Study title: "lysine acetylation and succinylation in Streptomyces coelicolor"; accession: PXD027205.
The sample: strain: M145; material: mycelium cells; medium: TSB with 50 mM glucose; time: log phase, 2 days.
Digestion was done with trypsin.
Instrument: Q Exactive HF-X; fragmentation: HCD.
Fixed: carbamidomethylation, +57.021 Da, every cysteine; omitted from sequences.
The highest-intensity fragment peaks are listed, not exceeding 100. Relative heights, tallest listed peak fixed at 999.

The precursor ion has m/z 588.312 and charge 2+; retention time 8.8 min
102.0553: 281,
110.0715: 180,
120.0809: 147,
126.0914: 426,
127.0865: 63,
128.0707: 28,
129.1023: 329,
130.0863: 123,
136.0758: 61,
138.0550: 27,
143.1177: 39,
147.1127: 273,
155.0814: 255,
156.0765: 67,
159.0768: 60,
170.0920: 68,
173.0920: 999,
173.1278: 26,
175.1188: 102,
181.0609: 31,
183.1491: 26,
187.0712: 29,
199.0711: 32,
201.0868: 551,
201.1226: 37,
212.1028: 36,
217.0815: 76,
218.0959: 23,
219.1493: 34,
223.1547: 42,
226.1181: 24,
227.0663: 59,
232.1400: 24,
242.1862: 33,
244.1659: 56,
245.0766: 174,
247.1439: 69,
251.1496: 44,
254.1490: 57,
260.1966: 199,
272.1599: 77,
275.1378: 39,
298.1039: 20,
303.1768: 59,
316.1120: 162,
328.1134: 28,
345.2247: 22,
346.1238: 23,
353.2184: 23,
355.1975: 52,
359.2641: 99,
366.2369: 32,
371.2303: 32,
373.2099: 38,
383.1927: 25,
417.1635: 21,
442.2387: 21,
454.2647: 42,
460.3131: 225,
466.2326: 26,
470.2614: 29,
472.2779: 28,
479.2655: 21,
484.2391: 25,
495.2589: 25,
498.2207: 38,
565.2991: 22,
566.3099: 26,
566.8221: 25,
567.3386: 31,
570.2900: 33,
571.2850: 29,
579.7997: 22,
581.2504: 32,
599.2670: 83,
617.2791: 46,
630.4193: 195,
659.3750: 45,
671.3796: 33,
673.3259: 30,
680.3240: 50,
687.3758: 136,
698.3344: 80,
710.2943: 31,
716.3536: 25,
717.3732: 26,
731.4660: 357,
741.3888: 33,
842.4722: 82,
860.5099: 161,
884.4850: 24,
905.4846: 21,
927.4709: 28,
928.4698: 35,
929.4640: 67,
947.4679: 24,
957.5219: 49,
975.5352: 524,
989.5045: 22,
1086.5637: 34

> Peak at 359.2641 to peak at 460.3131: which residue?
The match is threonine (T): gap 101.0490, residue mass 101.0477.

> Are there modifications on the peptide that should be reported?
Yes, list acetylation on K6.

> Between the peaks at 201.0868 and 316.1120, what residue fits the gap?
Difference 115.0252, in line with aspartate (D) (residue mass 115.0269).

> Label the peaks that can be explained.
y1 = 147.1127, y2 = 260.1966, y3 = 359.2641, y4 = 460.3131, y5 = 630.4193, y6 = 731.4660, y6^2+ = 366.2369, y7 = 860.5099, y8 = 975.5352, b2 = 201.0868, b3 = 316.1120, y1-18 = 129.1023, y1-17 = 130.0863, y2-18 = 242.1862, y8-18 = 957.5219, y8-18^2+ = 479.2655, y9-18 = 1086.5637, b3-18 = 298.1039, a2 = 173.0920, precursor-17^2+ = 579.7997, int(TV-28) = 173.1278, int(TV) = 201.1226, int(ED-28) = 217.0815, int(ED-18) = 227.0663, int(TK[Acetyl]-28) = 244.1659, int(ED) = 245.0766, int(TK[Acetyl]-18) = 254.1490, int(TK[Acetyl]) = 272.1599, int(DET-18) = 328.1134, int(DET) = 346.1238, int(K[Acetyl]TV-18) = 353.2184, int(TK[Acetyl]T-18) = 355.1975, int(K[Acetyl]TV) = 371.2303, int(TK[Acetyl]T) = 373.2099, int(TK[Acetyl]TV) = 472.2779, Imm-E = 102.0553, Imm-K(ac)-17 = 126.0914, Imm-K(ac) = 143.1177

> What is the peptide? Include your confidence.
* AEDETK[Acetyl]TVLK [99%]

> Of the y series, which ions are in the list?
y1, y2, y3, y4, y5, y6, y7 and y8.

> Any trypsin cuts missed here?
Zero.

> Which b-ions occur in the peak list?
b2 and b3.